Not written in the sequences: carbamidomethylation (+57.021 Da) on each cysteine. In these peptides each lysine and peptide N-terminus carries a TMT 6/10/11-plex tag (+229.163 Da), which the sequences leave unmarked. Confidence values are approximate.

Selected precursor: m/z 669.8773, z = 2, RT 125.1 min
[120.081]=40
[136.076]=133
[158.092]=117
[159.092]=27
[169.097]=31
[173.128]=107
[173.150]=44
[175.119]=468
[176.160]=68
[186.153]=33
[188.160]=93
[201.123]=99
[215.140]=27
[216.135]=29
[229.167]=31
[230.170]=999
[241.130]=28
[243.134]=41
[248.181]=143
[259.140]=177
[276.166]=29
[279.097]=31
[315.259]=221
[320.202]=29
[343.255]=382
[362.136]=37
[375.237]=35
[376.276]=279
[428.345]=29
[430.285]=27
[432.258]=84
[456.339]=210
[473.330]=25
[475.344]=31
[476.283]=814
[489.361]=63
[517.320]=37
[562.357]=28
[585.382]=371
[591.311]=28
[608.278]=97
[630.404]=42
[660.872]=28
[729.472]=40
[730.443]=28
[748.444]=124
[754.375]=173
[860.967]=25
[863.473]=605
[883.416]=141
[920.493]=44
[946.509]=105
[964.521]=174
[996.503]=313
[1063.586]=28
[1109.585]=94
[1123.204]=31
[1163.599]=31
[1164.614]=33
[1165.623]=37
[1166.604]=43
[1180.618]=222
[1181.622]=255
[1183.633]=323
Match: LLEYDTVTR
Est. probability: 0.99
Close rivals: none
Chemical formula: C57[13C]4H100N13[15N]O19; Mass error: +0.5 ppm; Share of listed intensity explained: 70%; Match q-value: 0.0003; Species: Homo sapiens; Neutral mass: 1337.740 Da
Ion assignments:
[120.081]=40 ?
[136.076]=133 Y immonium
[158.092]=117 y1-NH3
[159.092]=27 ?
[169.097]=31 ?
[173.128]=107 internal-TV-CO
[173.150]=44 ?
[175.119]=468 y1
[176.160]=68 ?
[186.153]=33 ?
[188.160]=93 ?
[201.123]=99 internal-TV
[215.140]=27 internal-LE-CO
[216.135]=29 ?
[229.167]=31 ?
[230.170]=999 tag ion
[241.130]=28 ?
[243.134]=41 internal-LE
[248.181]=143 ?
[259.140]=177 y2-NH3
[276.166]=29 y2
[279.097]=31 internal-YD
[315.259]=221 a1
[320.202]=29 ?
[343.255]=382 b1
[362.136]=37 ?
[375.237]=35 y3
[376.276]=279 ?
[428.345]=29 a2
[430.285]=27 ?
[432.258]=84 ?
[456.339]=210 b2
[473.330]=25 ?
[475.344]=31 ?
[476.283]=814 y4
[489.361]=63 ?
[517.320]=37 ?
[562.357]=28 ?
[585.382]=371 b3
[591.311]=28 y5
[608.278]=97 ?
[630.404]=42 ?
[660.872]=28 precursor-H2O^2
[729.472]=40 ?
[730.443]=28 ?
[748.444]=124 b4
[754.375]=173 y6
[860.967]=25 ?
[863.473]=605 b5
[883.416]=141 y7
[920.493]=44 ?
[946.509]=105 b6-H2O
[964.521]=174 b6
[996.503]=313 y8
[1063.586]=28 b7
[1109.585]=94 ?
[1123.204]=31 ?
[1163.599]=31 ?
[1164.614]=33 ?
[1165.623]=37 ?
[1166.604]=43 ?
[1180.618]=222 ?
[1181.622]=255 ?
[1183.633]=323 ?

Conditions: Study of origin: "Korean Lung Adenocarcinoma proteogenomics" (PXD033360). The sample under study is from Homo sapiens. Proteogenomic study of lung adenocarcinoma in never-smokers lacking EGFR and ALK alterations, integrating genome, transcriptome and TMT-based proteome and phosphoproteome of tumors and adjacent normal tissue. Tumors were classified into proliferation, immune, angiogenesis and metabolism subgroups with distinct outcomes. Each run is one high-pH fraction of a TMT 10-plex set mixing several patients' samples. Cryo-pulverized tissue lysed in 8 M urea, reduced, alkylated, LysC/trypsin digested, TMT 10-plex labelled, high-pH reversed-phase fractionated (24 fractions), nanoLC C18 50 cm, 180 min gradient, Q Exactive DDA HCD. Sample conditions: material: lung tissue; clinical group: never-smoker lung adenocarcinoma without EGFR or ALK alteration; extract: tryptic peptides, high-pH reversed-phase fraction, global proteome; fraction: 12. The protease used was trypsin. The fragmentation method was HCD, and the measurements were made on Q Exactive.